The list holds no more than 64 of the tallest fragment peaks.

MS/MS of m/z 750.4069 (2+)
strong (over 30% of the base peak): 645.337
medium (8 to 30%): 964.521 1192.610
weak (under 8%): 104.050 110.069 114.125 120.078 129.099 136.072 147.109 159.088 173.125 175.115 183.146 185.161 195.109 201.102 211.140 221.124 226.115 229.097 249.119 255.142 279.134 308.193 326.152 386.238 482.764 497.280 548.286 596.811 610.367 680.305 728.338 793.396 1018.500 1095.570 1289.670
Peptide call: PLPPMPQELPQPR
Confidence: very high
Mods: none | Theoretical neutral mass: 1498.7966 Da | Share of listed intensity explained: 80% | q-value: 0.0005 | Precursor neutral mass: 1498.799 Da
Peak annotations: immonium M at 104.05 | a2 at 183.15 | b2 at 211.14 | y2-NH3 at 255.14 | b3 at 308.19 | internal PPM at 326.15 | y8++ at 482.76 | y4 at 497.28 | y9++ at 548.29 | y10++ at 596.81 | y5 at 610.37 | y11++ at 645.34 | internal PPMPQE at 680.31 | y8 at 964.52 | y9 at 1095.57 | y10 at 1192.61 | y11 at 1289.67

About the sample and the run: Species of origin: Mus musculus. The sample: material: brain. Proteins were proteolysed with trypsin. Data acquired on Q Exactive.